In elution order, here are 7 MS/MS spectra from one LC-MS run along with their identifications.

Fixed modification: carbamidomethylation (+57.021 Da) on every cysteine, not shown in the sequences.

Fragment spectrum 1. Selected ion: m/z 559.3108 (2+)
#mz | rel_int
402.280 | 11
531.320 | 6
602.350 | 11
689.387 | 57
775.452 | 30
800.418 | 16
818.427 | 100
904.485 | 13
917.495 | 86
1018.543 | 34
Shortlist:
1) VTVESAEAALK | 99%
PTMs: none | Calculated monoisotopic mass: 1116.6027 Da | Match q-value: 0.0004 | Neutral mass: 1116.607 Da | Stretches of unproven order: E7-K11
Peaks accounted for: 531.320 y5+, 602.350 y6+, 689.387 y7+, 800.418 y8-H2O+, 818.427 y8+, 917.495 y9+, 1018.543 y10+

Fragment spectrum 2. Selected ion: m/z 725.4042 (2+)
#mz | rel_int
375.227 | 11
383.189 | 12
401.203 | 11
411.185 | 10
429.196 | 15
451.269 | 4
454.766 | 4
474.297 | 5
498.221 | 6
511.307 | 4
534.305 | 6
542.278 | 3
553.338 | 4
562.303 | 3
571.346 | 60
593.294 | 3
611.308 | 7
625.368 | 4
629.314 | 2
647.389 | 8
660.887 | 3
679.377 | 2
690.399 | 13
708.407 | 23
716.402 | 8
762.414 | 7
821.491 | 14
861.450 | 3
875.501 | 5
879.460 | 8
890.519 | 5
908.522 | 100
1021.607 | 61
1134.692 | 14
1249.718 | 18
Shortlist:
1) EADLISLHPVLDK | 99%
PTMs: none | Calculated monoisotopic mass: 1448.7875 Da | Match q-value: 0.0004 | Neutral mass: 1448.794 Da | Stretches of unproven order: L11-K13
Peaks accounted for: 375.227 y3+, 401.203 a4+, 411.185 b4-H2O+, 429.196 b4+, 451.269 int. ISLH, 454.766 y8++, 474.297 y4+, 511.307 y9++, 542.278 b5+, 553.338 y5-H2O+, 571.346 y5+, 611.308 b6-H2O+, 625.368 y11++, 629.314 b6+, 660.887 y12++, 690.399 y6-H2O+, 708.407 y6+, 716.402 p-H2O++, 821.491 y7+, 861.450 b8-H2O+, 879.460 b8+, 890.519 y8-H2O+, 908.522 y8+, 1021.607 y9+, 1134.692 y10+, 1249.718 y11+

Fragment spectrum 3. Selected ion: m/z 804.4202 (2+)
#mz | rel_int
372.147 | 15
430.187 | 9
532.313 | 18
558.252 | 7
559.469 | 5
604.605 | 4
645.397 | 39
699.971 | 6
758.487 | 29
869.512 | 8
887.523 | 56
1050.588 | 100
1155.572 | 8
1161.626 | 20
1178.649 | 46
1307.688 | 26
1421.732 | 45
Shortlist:
1) SVNEQYEILNSAIK | 99%
PTMs: none | Calculated monoisotopic mass: 1606.8203 Da | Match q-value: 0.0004 | Neutral mass: 1606.826 Da | Stretches of unproven order: S1-V2, N10-K14
Peaks accounted for: 532.313 y5+, 558.252 b5+, 645.397 y6+, 758.487 y7+, 869.512 y8-H2O+, 887.523 y8+, 1050.588 y9+, 1161.626 y10-NH3+, 1178.649 y10+, 1307.688 y11+, 1421.732 y12+

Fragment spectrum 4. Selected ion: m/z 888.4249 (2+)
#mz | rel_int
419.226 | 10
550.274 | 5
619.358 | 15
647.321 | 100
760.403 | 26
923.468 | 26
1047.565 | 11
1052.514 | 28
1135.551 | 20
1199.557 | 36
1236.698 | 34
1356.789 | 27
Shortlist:
1) LAGSTFM[Oxidation]EYLPMGGSAK | 90%
PTMs: oxidation on M7 | Calculated monoisotopic mass: 1774.8270 Da | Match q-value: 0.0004 | Neutral mass: 1774.835 Da | Stretches of unproven order: L1-F6, G13-K17
Peaks accounted for: 419.226 y5+, 550.274 y6+, 647.321 y7+, 760.403 y8+, 923.468 y9+, 1052.514 y10+, 1135.551 y11-CH4SO+, 1199.557 y11+

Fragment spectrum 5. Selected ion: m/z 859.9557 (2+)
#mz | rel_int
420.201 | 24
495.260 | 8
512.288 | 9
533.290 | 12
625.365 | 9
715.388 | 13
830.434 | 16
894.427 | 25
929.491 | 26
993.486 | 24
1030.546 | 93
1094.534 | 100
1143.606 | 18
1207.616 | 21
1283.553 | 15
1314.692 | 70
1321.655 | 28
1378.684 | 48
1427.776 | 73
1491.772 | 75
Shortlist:
1) VQLGNITVDM[Oxidation]VIGGMR | 99%
PTMs: oxidation on M10 | Calculated monoisotopic mass: 1717.8855 Da | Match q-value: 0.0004 | Neutral mass: 1717.897 Da | Stretches of unproven order: V1-Q2, D9-V11, G13-R16
Peaks accounted for: 420.201 y4+, 495.260 b5-NH3+, 512.288 b5+, 533.290 y5+, 625.365 b6+, 715.388 y7-CH4SO+, 894.427 y8+, 929.491 y9-CH4SO+, 993.486 y9+, 1094.534 y10+, 1207.616 y11+, 1314.692 y13-CH4SO+, 1321.655 y12+, 1378.684 y13+, 1427.776 y14-CH4SO+, 1491.772 y14+

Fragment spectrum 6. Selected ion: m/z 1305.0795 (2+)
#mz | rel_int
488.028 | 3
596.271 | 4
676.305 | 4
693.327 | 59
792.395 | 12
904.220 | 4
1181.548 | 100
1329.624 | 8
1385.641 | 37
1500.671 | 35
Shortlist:
1) YVGGIEEDM[Oxidation]VDGFPYEVPEEYR | 90%
PTMs: oxidation on M9 | Calculated monoisotopic mass: 2608.1316 Da | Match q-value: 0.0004 | Neutral mass: 2608.144 Da | Stretches of unproven order: Y1-V10, G12-F13, P14-E16, E19-R22
Peaks accounted for: 596.271 y4+, 676.305 y5-NH3+, 693.327 y5+, 792.395 y6+, 1181.548 y9+, 1385.641 y11+, 1500.671 y12+

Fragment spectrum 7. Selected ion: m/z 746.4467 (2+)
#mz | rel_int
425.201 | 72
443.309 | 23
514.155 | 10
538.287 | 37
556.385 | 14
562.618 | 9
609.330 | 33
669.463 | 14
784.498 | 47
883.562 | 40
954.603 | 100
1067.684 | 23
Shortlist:
1) [Gln->pyro-Glu]-QAIELAVDILAKPK | 90%
PTMs: cyclisation to pyroglutamate on the N-terminus | Calculated monoisotopic mass: 1490.8708 Da | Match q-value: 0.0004 | Neutral mass: 1490.879 Da | Stretches of unproven order: Q1-E4, L10-K14
Peaks accounted for: 425.201 b4+, 538.287 b5+, 556.385 y5+, 609.330 b6+, 669.463 y6+, 784.498 y7+, 883.562 y8+, 954.603 y9+, 1067.684 y10+

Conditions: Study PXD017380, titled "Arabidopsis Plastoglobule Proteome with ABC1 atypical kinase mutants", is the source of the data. The sample is from Arabidopsis thaliana. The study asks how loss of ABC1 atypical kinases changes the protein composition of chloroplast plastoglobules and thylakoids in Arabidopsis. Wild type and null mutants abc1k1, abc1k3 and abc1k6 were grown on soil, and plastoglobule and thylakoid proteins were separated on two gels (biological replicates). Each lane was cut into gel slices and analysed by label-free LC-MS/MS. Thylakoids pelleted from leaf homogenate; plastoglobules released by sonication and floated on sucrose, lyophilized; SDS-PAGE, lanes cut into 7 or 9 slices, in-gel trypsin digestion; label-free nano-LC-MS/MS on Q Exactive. Recorded for this sample: strain: Col-0; time: 2.5 weeks growth; medium: soil, 16 hour photoperiod. Proteins were subjected to digestion with trypsin. The experiment used Q Exactive as its mass spectrometer.